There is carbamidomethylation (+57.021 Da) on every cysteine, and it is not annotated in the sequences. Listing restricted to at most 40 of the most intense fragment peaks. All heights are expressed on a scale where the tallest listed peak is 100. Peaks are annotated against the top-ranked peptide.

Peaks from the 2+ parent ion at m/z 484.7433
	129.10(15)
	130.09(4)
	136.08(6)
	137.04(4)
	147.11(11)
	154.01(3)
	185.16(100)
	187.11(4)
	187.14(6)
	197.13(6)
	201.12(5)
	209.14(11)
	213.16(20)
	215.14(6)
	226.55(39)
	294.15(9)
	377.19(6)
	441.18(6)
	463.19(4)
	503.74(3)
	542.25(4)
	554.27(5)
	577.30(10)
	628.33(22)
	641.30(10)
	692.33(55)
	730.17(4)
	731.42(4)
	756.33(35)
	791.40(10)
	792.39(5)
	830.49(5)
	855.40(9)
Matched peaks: 147.11 = y1 +K; 294.15 = y2 +M[Oxidation]; 441.18 = y3 +M[Oxidation]; 554.27 = y4 +L; 641.30 = y5 +S; 756.33 = y6 +D; 855.40 = y7 +V; 213.16 = b2 +LV; 129.10 = y1-H2O; 130.09 = y1-NH3; 377.19 = y3-CH4SO; 577.30 = y5-CH4SO; 692.33 = y6-CH4SO; 791.40 = y7-CH4SO; 185.16 = a2; 201.12 = SL internal; 463.19 = DSLM[Oxidation] internal
Best hit: LVDSLM[Oxidation]M[Oxidation]K, secure, 99%
PTMs: oxidation on M6 and oxidation on M7; Calculated monoisotopic mass: 967.4718 Da; Share of listed intensity explained: 70%; Cleavages seen: 7 of 7; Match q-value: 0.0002

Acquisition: The sample material stems from Fomitopsis pinicola. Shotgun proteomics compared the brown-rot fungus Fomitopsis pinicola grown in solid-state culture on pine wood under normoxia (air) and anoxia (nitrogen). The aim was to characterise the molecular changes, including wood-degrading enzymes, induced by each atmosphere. The protease here was trypsin. Spectrometer: Orbitrap Exploris 480.